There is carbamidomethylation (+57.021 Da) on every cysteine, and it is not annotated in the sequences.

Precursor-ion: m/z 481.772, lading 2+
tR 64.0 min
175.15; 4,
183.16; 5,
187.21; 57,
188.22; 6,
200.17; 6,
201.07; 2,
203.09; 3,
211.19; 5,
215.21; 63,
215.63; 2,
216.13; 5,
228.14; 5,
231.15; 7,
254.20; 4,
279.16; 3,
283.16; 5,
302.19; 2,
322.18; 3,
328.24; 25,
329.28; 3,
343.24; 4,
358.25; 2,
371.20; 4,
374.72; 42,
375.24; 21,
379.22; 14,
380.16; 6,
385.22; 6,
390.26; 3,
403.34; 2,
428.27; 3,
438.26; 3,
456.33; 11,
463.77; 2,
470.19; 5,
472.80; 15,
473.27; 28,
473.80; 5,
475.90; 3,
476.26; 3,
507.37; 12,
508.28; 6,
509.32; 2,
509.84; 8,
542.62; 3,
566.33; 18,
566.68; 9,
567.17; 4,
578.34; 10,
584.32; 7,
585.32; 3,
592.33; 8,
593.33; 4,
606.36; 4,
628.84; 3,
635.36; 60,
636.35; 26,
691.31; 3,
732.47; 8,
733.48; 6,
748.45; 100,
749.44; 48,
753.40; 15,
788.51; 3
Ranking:
* TLLGAQGFR | 99%
PTMs: none
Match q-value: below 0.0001
Source protein: Aminopeptidase N (AB1Y20_008908, A0AB34K2L6)
Residues: 432-440
Taxon: Prymnesium parvum
Measured neutral mass: 961.529 Da
Order not shown by the fragments: T1-L2
Interpreted peaks:
y1	175.15
y2	322.18
y3	379.22
y4	507.37
y5	578.34
y6	635.36
y7	748.45
y7²⁺	374.72
b2	215.21
b3	328.24
b4	385.22
b5	456.33
b6	584.32
b8	788.51
b5-H2O	438.26
b6-H2O	566.33
a2	187.21
a5	428.27
p-H2O²⁺	472.80
b6 M+1	585.32
y6 M+1	636.35
y7 M+1	749.44

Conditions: This one is from Prymnesium parvum. Recorded for this sample: strain: 12B1; material: lyophilized cell pellet; extract: tryptic peptides (urea/SDS lysate). Digestion: trypsin. Acquired on Orbitrap Fusion with CID. Low-resolution MS/MS; allow 0.5 m/z on fragment masses.